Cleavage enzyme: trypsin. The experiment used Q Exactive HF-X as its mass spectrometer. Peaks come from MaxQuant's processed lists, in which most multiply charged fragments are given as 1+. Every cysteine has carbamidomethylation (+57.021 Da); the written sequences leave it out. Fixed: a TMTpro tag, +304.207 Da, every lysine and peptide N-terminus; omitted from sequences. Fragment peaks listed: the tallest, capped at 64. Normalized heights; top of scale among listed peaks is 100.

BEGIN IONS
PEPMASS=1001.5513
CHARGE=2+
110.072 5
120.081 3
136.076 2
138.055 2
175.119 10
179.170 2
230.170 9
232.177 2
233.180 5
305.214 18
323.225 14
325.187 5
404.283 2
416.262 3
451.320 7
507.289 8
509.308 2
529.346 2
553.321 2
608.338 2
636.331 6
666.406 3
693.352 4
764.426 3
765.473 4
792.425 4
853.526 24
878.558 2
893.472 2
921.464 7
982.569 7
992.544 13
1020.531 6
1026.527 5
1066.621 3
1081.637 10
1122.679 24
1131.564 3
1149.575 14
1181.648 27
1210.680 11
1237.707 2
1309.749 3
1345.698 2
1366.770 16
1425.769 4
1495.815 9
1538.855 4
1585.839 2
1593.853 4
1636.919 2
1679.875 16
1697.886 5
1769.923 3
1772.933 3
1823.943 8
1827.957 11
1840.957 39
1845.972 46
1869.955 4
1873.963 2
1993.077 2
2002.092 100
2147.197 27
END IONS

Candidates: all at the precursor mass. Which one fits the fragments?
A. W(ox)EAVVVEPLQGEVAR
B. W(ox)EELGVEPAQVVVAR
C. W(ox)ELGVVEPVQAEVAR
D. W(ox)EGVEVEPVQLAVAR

D (W(ox)EGVEVEPVQLAVAR).

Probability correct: 90%
Assignments: y1+ at 175.119 | tag ion at 305.214 | int(PVQ) at 325.187 | y4+ at 416.262 | b1+ at 507.289 | int(PVQLA) at 509.308 | y5+ at 529.346 | a2+ at 608.338 | b2+ at 636.331 | b3+ at 693.352 | a4+ at 764.426 | b4+ at 792.425 | y8+ at 853.526 | a5+ at 893.472 | b5+ at 921.464 | y9+ at 982.569 | p-H2O++ at 992.544 | b6+ at 1020.531 | y10+ at 1081.637 | b7-H2O+ at 1131.564 | b7+ at 1149.575 | y11+ at 1210.680 | y12+ at 1309.749 | b9+ at 1345.698 | y13+ at 1366.770 | y14+ at 1495.815 | p+ at 2002.092